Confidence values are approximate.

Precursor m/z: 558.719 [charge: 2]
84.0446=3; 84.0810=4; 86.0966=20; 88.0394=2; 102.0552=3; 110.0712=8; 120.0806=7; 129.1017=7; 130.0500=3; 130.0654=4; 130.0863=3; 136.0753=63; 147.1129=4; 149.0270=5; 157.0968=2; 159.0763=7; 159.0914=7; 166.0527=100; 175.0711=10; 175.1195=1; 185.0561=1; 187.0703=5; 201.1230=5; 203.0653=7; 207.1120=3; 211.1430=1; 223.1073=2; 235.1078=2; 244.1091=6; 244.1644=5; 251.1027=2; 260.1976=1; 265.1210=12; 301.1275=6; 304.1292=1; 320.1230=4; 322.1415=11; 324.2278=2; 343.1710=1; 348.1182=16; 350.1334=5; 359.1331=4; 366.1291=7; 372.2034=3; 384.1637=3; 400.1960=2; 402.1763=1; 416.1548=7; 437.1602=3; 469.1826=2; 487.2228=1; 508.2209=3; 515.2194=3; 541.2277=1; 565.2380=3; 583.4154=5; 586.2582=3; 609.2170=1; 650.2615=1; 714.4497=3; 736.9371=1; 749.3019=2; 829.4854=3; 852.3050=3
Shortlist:
* DSYADGWGVM[Oxidation] - near certain, 99%
Mods: oxidation on M10 | Formula: C48H65N11O18S | Protein: Enolase (SMACR_00379, A0A8S8ZQ61) | Taxon: Sordaria macrospora | Measured neutral mass: 1115.423 Da | Termini: one end was not made by the enzyme | Order not fixed by the main ion series: D1-S2
Annotation: {"a1": 88.04, "y1-CH4SO": 102.06, "internal GV-CO": 129.10, "Y immonium": 136.08, "internal GV": 157.10, "internal AD-CO": 159.08, "W immonium": 159.09, "y1": 166.05, "a2": 175.07, "b2-H2O": 185.06, "internal AD": 187.07, "y2-CH4SO": 201.12, "b2": 203.07, "internal YA-CO": 207.11, "internal SY-CO": 223.11, "internal YA": 235.11, "internal GW": 244.11, "internal SY": 251.10, "y2": 265.12, "internal GWG": 301.13, "y3-H2O": 304.13, "y3": 322.14, "b3-H2O": 348.12, "internal YAD": 350.13, "internal DGW": 359.13, "b3": 366.13, "internal GWGV": 400.20, "internal DGWG": 416.15, "b4": 437.16, "y4": 508.22, "y5": 565.24, "b6": 609.22, "b8": 852.31}

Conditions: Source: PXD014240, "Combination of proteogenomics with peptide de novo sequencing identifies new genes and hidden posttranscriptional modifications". The sample was sourced from Sordaria macrospora. Conditions of this sample: strain: R19027 (wild type); genotype: wild type; genome: PRJNA391581; material: mycelium; time: 7 days; medium: BMM liquid medium; method: trypsin digestion, pH 8. The proteins had been digested by trypsin.